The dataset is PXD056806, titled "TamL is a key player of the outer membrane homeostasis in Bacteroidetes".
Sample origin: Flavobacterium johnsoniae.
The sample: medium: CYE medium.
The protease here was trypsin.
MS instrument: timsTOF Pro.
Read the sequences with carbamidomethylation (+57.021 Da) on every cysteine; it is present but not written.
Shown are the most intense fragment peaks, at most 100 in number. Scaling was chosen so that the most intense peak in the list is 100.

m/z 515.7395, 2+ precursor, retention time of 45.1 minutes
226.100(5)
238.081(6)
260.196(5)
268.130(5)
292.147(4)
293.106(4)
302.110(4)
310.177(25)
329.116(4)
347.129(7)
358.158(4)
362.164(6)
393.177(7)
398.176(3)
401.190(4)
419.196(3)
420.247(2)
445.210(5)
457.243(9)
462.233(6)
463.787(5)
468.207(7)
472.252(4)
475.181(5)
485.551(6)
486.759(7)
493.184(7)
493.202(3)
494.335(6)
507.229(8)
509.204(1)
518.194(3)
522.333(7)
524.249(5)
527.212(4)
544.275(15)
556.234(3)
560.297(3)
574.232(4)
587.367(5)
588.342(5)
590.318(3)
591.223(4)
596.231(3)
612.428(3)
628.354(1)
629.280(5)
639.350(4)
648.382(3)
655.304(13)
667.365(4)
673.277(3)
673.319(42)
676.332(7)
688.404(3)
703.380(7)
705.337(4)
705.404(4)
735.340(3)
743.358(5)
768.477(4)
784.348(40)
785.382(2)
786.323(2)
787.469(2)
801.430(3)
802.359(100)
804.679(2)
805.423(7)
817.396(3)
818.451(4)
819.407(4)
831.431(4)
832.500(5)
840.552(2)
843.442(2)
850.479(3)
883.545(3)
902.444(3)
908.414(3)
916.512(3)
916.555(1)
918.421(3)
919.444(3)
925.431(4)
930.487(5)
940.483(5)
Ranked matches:
#1 DLEESFYK, 99%
PTMs: none; Molecular formula: C47H67N9O17; Precursor error: -1.0 ppm; Share of listed intensity explained: 48%; Bonds covered: 5 of 7; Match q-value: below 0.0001; Protein match: Phosphomannomutase (SAMN05444388_10393, A0A1M5KJH4); Taxon: Flavobacterium johnsoniae; Observed mass: 1029.464 Da; Order not shown by the fragments: D1-L2, Y7-K8
Peak assignments: y2 at 310.18, y3 at 457.24, y4 at 544.28, y5 at 673.32, y6 at 802.36, b3 at 358.16, b5 at 574.23, y5-H2O at 655.30, y6-H2O at 784.35, y6-NH3²⁺ at 393.18, b5-H2O at 556.23, prec-NH3²⁺ at 507.23, int(ESFY) at 527.21